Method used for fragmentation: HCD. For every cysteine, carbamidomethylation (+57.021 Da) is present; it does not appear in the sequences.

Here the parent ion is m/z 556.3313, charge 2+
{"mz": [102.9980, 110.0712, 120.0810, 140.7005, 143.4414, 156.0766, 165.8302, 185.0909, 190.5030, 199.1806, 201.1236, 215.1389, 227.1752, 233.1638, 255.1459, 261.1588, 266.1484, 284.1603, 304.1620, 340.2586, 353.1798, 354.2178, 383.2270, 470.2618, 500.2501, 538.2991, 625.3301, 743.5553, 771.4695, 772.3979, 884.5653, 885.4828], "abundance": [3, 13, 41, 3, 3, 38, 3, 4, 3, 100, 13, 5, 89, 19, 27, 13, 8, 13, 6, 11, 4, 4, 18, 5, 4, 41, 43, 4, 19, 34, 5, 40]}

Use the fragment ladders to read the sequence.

The neutral mass is 1110.648 Da for the 2+ precursor at m/z 556.3313.

y ladder as read from the C-terminus, with water plus a proton (19.018) as the base:
y1 156.0766: +137.0588 = H
y2 255.1459: +99.0693 = V
y? 538.2991: +283.1532 = a stretch that the mass alone does not identify
y? 625.3301: +87.0310 = S
y? 772.3979: +147.0678 = F
y? 885.4828: +113.0849 = L/I
From the final y ion to the full peptide (MH+): 226.17 = perhaps L/I + L/I

b ions: N-terminus first, starting mass one proton (1.007):
b2 227.1752: +226.1679 = perhaps L/I + L/I
b3 340.2586: +113.0834 = L/I

So far the sequence reads [226.1679]LFS[283.1532]VH, with masses in place of the unread parts. Each L may be isoleucine.

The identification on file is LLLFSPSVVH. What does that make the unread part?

LL weighs 226.168, for the gap of 226.1679.
PSV weighs 283.153, for the gap of 283.1532.
Peptide mass: 1110.644 Da (calculated).

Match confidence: firm
Peak assignments:
Imm-H: 110.0712
Imm-F: 120.0810
y1: 156.0766
internal SP: 185.0909
a2: 199.1806
b2: 227.1752
internal LF-28: 233.1638
y2: 255.1459
internal LF: 261.1588
internal PSV-18: 266.1484
internal PSV: 284.1603
y6-18^2: 304.1620
b3: 340.2586
internal PSVV: 383.2270
y5: 538.2991
y6: 625.3301
y7: 772.3979
y8: 885.4828